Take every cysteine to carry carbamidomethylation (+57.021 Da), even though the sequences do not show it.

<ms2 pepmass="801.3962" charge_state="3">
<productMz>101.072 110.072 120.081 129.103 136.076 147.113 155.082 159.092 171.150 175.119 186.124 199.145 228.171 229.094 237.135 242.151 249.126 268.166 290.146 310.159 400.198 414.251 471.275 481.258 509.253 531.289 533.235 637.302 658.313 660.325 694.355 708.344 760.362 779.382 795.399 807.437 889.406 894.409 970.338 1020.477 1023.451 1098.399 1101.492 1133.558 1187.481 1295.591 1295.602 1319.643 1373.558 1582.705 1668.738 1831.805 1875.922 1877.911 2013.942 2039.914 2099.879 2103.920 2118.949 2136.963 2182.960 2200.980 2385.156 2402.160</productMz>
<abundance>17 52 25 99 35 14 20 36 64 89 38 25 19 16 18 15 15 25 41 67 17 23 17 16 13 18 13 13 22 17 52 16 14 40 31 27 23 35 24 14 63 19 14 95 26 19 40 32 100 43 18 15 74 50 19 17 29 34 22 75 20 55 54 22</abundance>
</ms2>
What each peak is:
175.119 → y1 +R
637.302 → y5
708.344 → y6 +A
779.382 → y7 +A
894.409 → y8 +D
1023.451 → y9 +E
1295.602 → y12 +SGK
242.151 → b2 +QL
509.253 → b4-NH3
101.072 → a1
795.399 → p-H2O(3+)
110.072 → imm H
120.081 → imm F
136.076 → imm Y
Peptide call: QLFHPEQ(+0.98)LISGKEDAANNYAR
Match confidence: very low
Competing matches: Q(+0.98)LFHPEQLISGKEDAANNYAR (very low); QLFHPEQLISGKEDAANNYAR selected as M+1 (very low)
Measured neutral mass: 2401.167 Da

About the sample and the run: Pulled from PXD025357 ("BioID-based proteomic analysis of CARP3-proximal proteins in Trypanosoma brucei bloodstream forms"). The sample comes from Trypanosoma brucei. Sample conditions: material: cells; time: bloodstream form. Proteolytic enzyme: trypsin. The spectra were recorded on Q Exactive. These are deconvoluted peaks, so an ion of higher charge, the precursor included, can appear at its 1+ m/z.